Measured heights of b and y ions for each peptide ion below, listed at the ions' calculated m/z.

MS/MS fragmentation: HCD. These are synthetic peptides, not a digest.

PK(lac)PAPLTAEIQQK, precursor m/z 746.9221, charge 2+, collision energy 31
```
> (147.113,21) y1
> (275.171,6) y2
> (298.176,100) b2
> (395.229,1) b3
> (403.230,6) y3
> (424.747,1) b8²⁺
> (466.266,8) b4
> (489.269,4) b9²⁺
> (514.293,9) y9²⁺
> (516.314,18) y4
> (549.811,1) y10²⁺
> (563.319,1) b5
> (645.357,10) y5
> (676.403,4) b6
> (698.396,2) y12²⁺
> (716.394,7) y6
> (817.441,11) y7
> (848.488,1) b8
> (930.525,1) y8
> (977.530,2) b9
> (1027.578,39) y9
> (1098.615,3) y10
> (1195.668,80) y11
```

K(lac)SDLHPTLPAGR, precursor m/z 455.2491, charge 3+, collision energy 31
```
> (175.119,21) y1
> (200.619,16) y4²⁺
> (232.140,3) y2
> (288.155,8) b2
> (303.178,9) y3
> (327.166,11) b5²⁺
> (356.211,34) y7²⁺
> (375.693,1) b6²⁺
> (400.230,82) y4
> (403.182,22) b3
> (424.741,13) y8²⁺
> (426.217,14) b7²⁺
> (481.283,8) y9²⁺
> (482.759,1) b8²⁺
> (513.314,25) y5
> (516.266,8) b4
> (538.796,6) y10²⁺
> (582.312,35) y11²⁺
> (614.362,30) y6
> (653.325,19) b5
> (711.415,100) y7
> (750.378,1) b6
> (848.474,3) y8
> (851.426,4) b7
> (961.558,1) y9
> (964.510,1) b8
```

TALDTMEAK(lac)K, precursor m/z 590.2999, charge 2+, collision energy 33
```
> (147.113,100) y1
> (173.092,8) b2
> (347.229,3) y2
> (401.203,8) b4
> (418.266,81) y3
> (547.309,74) y4
> (633.291,9) b6
> (762.334,26) b7
> (779.397,2) y6
> (1033.487,12) b9
```

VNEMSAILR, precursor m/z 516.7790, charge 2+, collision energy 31
```
> (175.119,26) y1
> (214.119,48) b2
> (280.182,2) y5²⁺
> (288.203,14) y2
> (343.161,22) b3
> (345.702,1) y6²⁺
> (401.287,12) y3
> (472.324,23) y4
> (474.202,1) b4
> (559.356,100) y5
> (690.397,60) y6
> (819.439,60) y7
> (858.439,1) b8
> (933.482,29) y8
```

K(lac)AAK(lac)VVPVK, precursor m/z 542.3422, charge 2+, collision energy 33
```
> (147.113,27) y1
> (246.181,9) y2
> (272.160,29) b2
> (321.695,2) b5²⁺
> (343.198,35) b3
> (343.234,100) y3
> (371.229,24) b6²⁺
> (406.766,2) y7²⁺
> (419.755,1) b7²⁺
> (442.302,22) y4
> (541.371,10) y5
> (543.314,16) b4
> (642.382,20) b5
> (741.451,7) b6
> (741.487,10) y6
> (812.524,60) y7
> (838.503,1) b7
> (883.561,30) y8
> (937.572,1) b8
```

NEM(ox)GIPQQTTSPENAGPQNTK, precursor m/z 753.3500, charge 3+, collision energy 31
```
> (147.113,58) y1
> (244.093,12) b2
> (248.160,21) y2
> (362.203,13) y3
> (391.128,25) b3
> (448.150,66) b4
> (490.262,7) y4
> (528.259,100) y10²⁺
> (561.234,39) b5
> (571.775,13) y11²⁺
> (587.315,35) y5
> (622.299,6) y12²⁺
> (644.336,54) y6
> (658.286,3) b6
> (715.373,15) y7
> (829.416,29) y8
> (849.408,3) y16²⁺
> (914.404,8) b8
> (958.459,11) y9
> (1055.512,96) y10
> (1142.544,12) y11
> (1203.531,7) b11
> (1243.591,36) y12
> (1344.639,9) y13
> (1472.698,1) y14
```